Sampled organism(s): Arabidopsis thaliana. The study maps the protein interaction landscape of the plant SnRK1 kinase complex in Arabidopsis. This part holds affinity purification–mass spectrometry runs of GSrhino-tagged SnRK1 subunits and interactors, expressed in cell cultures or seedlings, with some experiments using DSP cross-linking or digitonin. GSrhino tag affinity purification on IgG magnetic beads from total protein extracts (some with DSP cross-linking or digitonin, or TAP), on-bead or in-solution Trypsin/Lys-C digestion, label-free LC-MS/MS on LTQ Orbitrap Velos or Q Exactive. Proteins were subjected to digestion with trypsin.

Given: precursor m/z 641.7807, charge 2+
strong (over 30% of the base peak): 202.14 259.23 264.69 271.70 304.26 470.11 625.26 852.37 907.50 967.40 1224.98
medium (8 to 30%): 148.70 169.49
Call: SDIDNLDDGYR [fairly confident, 90%]
Modifications: none; Formula: C52H79N15O23; Calculated mass: 1281.5473 Da; Intensity explained: 35%; Bond coverage: 3 of 10; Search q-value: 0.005; Residues the ladder does not order: S1-I3, N5-L6, D7-R11
Marked peaks: 625.26 y5 | 852.37 y7 | 967.40 y8